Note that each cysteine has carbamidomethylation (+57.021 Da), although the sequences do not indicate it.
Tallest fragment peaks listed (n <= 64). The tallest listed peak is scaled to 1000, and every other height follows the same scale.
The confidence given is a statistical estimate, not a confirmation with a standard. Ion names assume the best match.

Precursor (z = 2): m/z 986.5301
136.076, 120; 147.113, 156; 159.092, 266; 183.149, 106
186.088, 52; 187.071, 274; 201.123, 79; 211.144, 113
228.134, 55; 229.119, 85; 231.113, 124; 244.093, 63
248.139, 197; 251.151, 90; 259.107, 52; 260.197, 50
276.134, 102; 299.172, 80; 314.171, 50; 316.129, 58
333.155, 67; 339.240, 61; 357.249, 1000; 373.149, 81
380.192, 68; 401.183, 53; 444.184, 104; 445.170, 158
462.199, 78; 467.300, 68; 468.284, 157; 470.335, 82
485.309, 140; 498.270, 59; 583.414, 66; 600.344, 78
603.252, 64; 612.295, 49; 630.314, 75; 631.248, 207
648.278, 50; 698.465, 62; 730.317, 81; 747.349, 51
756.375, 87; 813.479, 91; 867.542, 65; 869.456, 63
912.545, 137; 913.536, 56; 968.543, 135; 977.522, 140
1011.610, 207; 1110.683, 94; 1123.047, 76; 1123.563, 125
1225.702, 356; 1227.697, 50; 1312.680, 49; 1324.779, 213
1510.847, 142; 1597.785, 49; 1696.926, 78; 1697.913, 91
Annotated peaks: y1 at 147.113, y2 at 260.197, y3 at 357.249, y4 at 470.335, y5 at 583.414, y7 at 813.479, y8 at 912.545, y9 at 1011.610, y10 at 1110.683, y11 at 1225.702, y12 at 1324.779, y13 at 1510.847, y15 at 1696.926, b2 at 276.134, b3 at 333.155, b4 at 462.199, b5 at 648.278, b6 at 747.349, y3-H2O at 339.240, b2-NH3 at 259.107, b3-NH3 at 316.129, b4-H2O at 444.184, b4-NH3 at 445.170, b5-NH3 at 631.248, b6-NH3 at 730.317, b14-H2O at 1597.785, a2 at 248.139, p-H2O^2 at 977.522, int(LP-CO) at 183.149, int(GE) at 187.071, int(DL-CO) at 201.123, int(LP) at 211.144, int(DL) at 229.119, int(VDV) at 314.171, int(GEW) at 373.149, int(WVD) at 401.183, W immonium at 159.092
Assignment: QFGEWVDVVVDDLLPIK
Match confidence: firm, 99%
Not ruled out: n/a
Modifications: none
Molecular formula: C93H142N20O27
Theoretical neutral mass: 1971.0353 Da
Matched intensity: 70%
Backbone bonds with an ion: 14 of 16
Measured neutral mass: 1971.046 Da

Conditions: Species of origin: Homo sapiens. Sample details: strain: HCA2-hTert; material: primary fibroblasts; genotype: ATG5 knockout; treatment: heavy SILAC labeling (13C6 Arg, 13C6 Lys); time: 4 days of labeling; medium: SILAC MEM with 15% dialyzed FBS; setting: confluent quiescent culture; fraction: 5. Fragmentation by HCD.